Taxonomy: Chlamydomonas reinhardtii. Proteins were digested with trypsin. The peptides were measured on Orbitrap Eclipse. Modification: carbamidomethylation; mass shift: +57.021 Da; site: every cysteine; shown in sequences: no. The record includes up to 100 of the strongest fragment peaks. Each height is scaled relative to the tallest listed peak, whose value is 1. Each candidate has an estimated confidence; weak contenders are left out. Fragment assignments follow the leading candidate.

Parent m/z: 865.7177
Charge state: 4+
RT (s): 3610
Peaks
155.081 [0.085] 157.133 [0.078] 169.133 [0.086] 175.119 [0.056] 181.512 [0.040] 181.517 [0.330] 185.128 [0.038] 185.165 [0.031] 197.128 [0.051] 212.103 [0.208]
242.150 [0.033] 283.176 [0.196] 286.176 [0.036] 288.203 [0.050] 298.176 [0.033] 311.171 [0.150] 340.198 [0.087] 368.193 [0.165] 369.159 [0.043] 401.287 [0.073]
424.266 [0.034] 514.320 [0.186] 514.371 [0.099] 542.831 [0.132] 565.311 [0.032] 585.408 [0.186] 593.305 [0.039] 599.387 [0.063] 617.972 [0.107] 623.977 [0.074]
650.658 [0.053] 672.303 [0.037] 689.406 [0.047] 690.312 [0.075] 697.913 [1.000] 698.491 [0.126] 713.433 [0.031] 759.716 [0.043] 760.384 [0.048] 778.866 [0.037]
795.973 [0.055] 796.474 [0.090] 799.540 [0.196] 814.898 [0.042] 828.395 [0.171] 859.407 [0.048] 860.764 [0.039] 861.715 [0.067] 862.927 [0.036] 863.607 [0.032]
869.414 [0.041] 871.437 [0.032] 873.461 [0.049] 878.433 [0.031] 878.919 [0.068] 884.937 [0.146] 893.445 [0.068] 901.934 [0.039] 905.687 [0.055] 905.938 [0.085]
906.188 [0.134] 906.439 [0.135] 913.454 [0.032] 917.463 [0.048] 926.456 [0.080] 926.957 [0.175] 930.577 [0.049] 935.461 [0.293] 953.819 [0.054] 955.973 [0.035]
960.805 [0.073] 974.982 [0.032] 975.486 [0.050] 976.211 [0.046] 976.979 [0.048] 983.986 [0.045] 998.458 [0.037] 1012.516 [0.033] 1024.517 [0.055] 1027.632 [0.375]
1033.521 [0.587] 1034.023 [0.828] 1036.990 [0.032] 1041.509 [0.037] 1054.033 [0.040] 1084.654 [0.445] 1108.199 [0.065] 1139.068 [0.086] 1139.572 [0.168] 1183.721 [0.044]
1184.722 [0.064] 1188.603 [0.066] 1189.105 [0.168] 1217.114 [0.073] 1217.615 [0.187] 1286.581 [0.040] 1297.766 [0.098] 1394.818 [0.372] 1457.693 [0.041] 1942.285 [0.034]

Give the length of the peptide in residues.
The peptide has 34 residues.

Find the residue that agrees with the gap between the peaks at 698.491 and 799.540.
For a gap of 101.049, the match is threonine (T), with residue mass 101.048.

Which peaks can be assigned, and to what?
y1+ (175.119) | y2+ (288.203) | y3+ (401.287) | y4+ (514.371) | y5+ (585.408) | y6+ (698.491) | y7+ (799.540) | y8+ (930.577) | y9+ (1027.632) | y9++ (514.320) | y10+ (1084.654) | y10++ (542.831) | y11+ (1183.721) | y13+ (1297.766) | y14+ (1394.818) | y14++ (697.913) | y16++ (795.973) | b6+ (593.305) | b8+ (869.414) | b9+ (998.458) | b11+ (1286.581) | b16++ (828.395) | b17++ (884.937) | b18++ (935.461) | b18+++ (623.977) | b19++ (983.986) | b20++ (1033.521) | b23++ (1139.068) | b23+++ (759.716) | b24++ (1188.603) | b25++ (1217.114) | b18-H2O++ (926.456) | b18-NH3++ (926.957) | b19-H2O++ (974.982) | b20-H2O++ (1024.517) | a2+ (185.165) | a6+ (565.311) | int. PG (155.081) | int. PV-CO (169.133) | int. PV (197.128) | int. PGG (212.103) | int. AVA (242.150) | int. TPV (298.176) | int. VPGG (311.171) | int. PGGVG (368.193) | y16++ iso1 (796.474) | b19-H2O++ iso1 (975.486) | b20++ iso1 (1034.023) | b23++ iso1 (1139.572) | y11+ iso1 (1184.722) | b24++ iso1 (1189.105) | b25++ iso1 (1217.615)

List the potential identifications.
LVGDAHFEECKAVAGAITPVPGGVGPMTIAILLR (confidence 0.99)
Further peaks fit a co-eluting peptide: ALTAAM(ox)DWLEANQM(ox)AEVEEFEHHLKELEGVCNPIITR (5+), giving b2+ (185.128) | b3+ (286.176) | y5+ (599.387) | b7+ (690.312) | y6+ (713.433) | y7+ (873.461)